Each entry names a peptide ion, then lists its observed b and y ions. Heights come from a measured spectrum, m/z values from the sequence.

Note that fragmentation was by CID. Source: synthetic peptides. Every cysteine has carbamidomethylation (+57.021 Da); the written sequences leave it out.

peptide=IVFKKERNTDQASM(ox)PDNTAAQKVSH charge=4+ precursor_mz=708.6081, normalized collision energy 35
213.160 3 b2
243.109 6 y2
335.188 6 y6(2+)
342.177 6 y3
370.706 6 y7(2+)
421.230 6 y8(2+)
470.272 14 y4
478.251 22 y9(2+)
508.306 6 b8(2+)
555.619 6 b14(3+)
558.830 3 b9(2+)
584.291 11 y11(2+)
598.331 11 y5
616.418 67 b5
626.312 8 b16(3+)
644.290 6 y18(3+)
657.809 6 y12(2+)
664.327 14 b17(3+)
669.368 58 y6
680.373 25 b11(2+)
696.324 8 y19(3+)
698.009 19 b18(3+)
701.325 14 y13(2+)
715.891 19 b12(2+)
721.688 3 b19(3+)
736.844 6 y14(2+)
739.338 11 y20(3+)
740.405 44 y7
745.461 6 b6
759.407 17 b13(2+)
782.036 25 y21(3+)
788.053 6 b21(3+)
800.873 36 y15(2+)
824.735 19 y22(3+)
830.752 8 b22(3+)
832.925 100 b14(2+)
841.453 17 y8
858.386 17 y16(2+)
863.774 28 b23(3+)
873.758 31 y23(3+)
881.451 6 b15(2+)
892.785 39 b24(3+)
906.780 17 y24(3+)
908.910 3 y17(2+)
938.965 53 b16(2+)
955.496 17 y9
965.932 3 y18(2+)
995.986 17 b17(2+)
1015.605 3 b8
1046.510 8 b18(2+)
1082.029 11 b19(2+)
1117.547 8 b20(2+)
1167.575 8 y11
1181.576 8 b21(2+)

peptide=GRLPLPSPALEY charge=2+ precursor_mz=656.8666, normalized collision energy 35
214.130 3 b2
311.124 7 y2
327.214 7 b3
409.748 2 b8(2+)
424.208 6 y3
501.808 35 b10(2+)
537.351 100 b5
566.330 95 b11(2+)
592.298 49 y5
634.404 9 b6
679.330 4 y6
721.436 64 b7
776.383 79 y7
818.488 2 b8
889.467 22 y8
986.519 10 y9
1002.609 57 b10
1099.603 5 y10
1131.652 16 b11

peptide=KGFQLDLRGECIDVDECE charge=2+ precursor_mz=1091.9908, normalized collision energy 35
308.091 2 y2
333.192 1 b3
437.134 3 y3
461.251 1 b4
552.161 5 y4
572.809 2 b10(2+)
574.335 6 b5
651.229 9 y5
652.824 5 b11(2+)
689.362 46 b6
691.272 2 y11(2+)
709.366 7 b12(2+)
747.814 3 y12(2+)
766.256 5 y6
766.880 42 b13(2+)
802.446 20 b7
805.327 2 y13(2+)
816.414 29 b14(2+)
861.869 3 y14(2+)
873.928 100 b15(2+)
879.340 4 y7
925.898 3 y15(2+)
938.449 34 b16(2+)
958.547 17 b8
999.433 6 y16(2+)
1015.568 3 b9
1018.464 55 b17(2+)
1027.943 28 y17(2+)
1039.371 9 y8
1144.611 22 b10
1168.413 1 y9
1225.435 4 y10
1304.642 3 b11
1381.536 10 y11
1417.726 20 b12
1494.620 75 y12
1532.753 43 b13
1609.647 14 y13
1631.821 11 b14
1722.731 7 y14
1746.848 13 b15
1850.790 2 y15
1875.891 3 b16

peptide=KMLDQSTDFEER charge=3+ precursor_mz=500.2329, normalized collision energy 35
175.119 1 y1
290.640 4 y4(2+)
304.162 2 y2
308.660 1 b5(2+)
348.153 2 y5(2+)
352.176 2 b6(2+)
373.227 2 b3
398.677 3 y6(2+)
402.700 2 b7(2+)
433.204 6 y3
442.193 3 y7(2+)
460.213 9 b8(2+)
488.254 100 b4
533.747 2 b9(2+)
563.736 1 y9(2+)
580.273 8 y4
598.269 2 b10(2+)
616.312 2 b5
685.798 1 y11(2+)
695.299 10 y5
703.344 2 b6
796.347 2 y6
804.392 2 b7
919.419 1 b8

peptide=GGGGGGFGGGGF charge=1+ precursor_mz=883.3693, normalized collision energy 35
286.115 4 b5
337.151 4 y4
343.136 4 b6
394.172 20 y5
490.204 25 b7
541.241 67 y6
547.226 17 b8
598.262 58 y7
604.247 16 b9
655.283 54 y8
661.269 26 b10
712.305 57 y9
718.290 32 b11
769.326 100 y10
826.348 8 y11

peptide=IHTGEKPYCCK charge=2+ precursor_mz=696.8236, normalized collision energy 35
251.150 60 b2
269.635 4 b5(2+)
307.143 11 y2
352.198 11 b3
409.219 5 b4
467.174 18 y3
521.228 4 y8(2+)
538.262 29 b5
543.755 2 b9(2+)
571.752 33 y9(2+)
623.771 40 b10(2+)
630.237 5 y4
640.282 60 y10(2+)
666.357 64 b6
727.290 60 y5
855.385 31 y6
926.473 7 b8
984.428 9 y7
1041.449 35 y8
1086.504 13 b9
1142.497 100 y9
1246.534 2 b10

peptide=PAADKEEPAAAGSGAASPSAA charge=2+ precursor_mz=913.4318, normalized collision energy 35
345.177 46 y4
355.161 4 b4
432.209 26 y5
483.256 2 b5
503.246 5 y6
554.767 6 b12(2+)
574.283 2 y7
612.299 2 b6
626.794 2 b14(2+)
631.305 9 y8
662.312 4 b15(2+)
697.831 5 b16(2+)
718.337 8 y9
736.355 1 y17(2+)
741.341 27 b7
775.358 44 y10
789.873 7 b18(2+)
793.868 5 y18(2+)
829.387 5 y19(2+)
833.389 25 b19(2+)
838.394 1 b8
846.395 24 y11
864.905 3 y20(2+)
868.908 58 b20(2+)
980.468 28 b10
1051.505 71 b11
1085.522 1 y14
1108.527 17 b12
1195.559 22 b13
1252.580 9 b14
1323.618 26 b15
1394.655 60 b16
1481.687 100 b17
1586.729 2 y18
1657.766 2 y19

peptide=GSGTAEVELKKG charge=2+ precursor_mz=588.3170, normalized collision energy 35
204.134 37 y2
303.130 15 b4
332.229 26 y3
374.167 7 b5
437.256 11 y8(2+)
445.313 44 y4
486.753 20 b10(2+)
487.779 41 y9(2+)
503.210 11 b6
516.290 100 y10(2+)
550.801 19 b11(2+)
559.806 41 y11(2+)
574.356 54 y5
602.278 9 b7
673.424 83 y6
731.321 22 b8
802.467 80 y7
844.405 48 b9
873.504 81 y8
972.500 52 b10
974.552 11 y9
1031.573 11 y10

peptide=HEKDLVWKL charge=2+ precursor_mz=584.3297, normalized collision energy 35
260.197 8 y2
267.109 9 b2
395.204 2 b3
446.276 15 y3
451.279 1 y7(2+)
454.735 8 b7(2+)
510.231 12 b4
515.800 2 y8(2+)
518.782 100 b8(2+)
545.345 4 y4
623.315 4 b5
658.429 7 y5
722.383 29 b6
773.456 3 y6
901.551 13 y7
908.462 34 b7
1030.593 5 y8
1036.557 1 b8

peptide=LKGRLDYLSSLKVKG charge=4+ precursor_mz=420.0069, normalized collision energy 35
242.186 2 b2
303.203 2 y3
316.211 1 y6(2+)
342.214 5 b6(2+)
359.727 5 y7(2+)
408.240 2 y11(3+)
423.745 3 b7(2+)
431.298 3 y4
479.280 100 y13(3+)
497.800 5 y9(2+)
521.979 53 y14(3+)
523.803 2 b9(2+)
534.663 1 b14(3+)
544.382 2 y5
567.319 4 b10(2+)
631.414 3 y6
718.446 8 y7

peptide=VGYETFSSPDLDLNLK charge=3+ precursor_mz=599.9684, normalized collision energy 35
244.166 1 y4(2+)
260.197 4 y2
301.679 1 y5(2+)
358.221 3 y6(2+)
374.240 3 y3
449.203 2 b4
464.261 100 y8(2+)
487.324 10 y4
507.777 20 y9(2+)
550.251 3 b5
551.293 19 y10(2+)
602.351 3 y5
624.827 1 y11(2+)
697.319 9 b6
715.435 8 y6
739.872 1 y13(2+)
784.351 3 b7
830.462 5 y7
871.383 6 b8
927.515 17 y8
1083.463 1 b10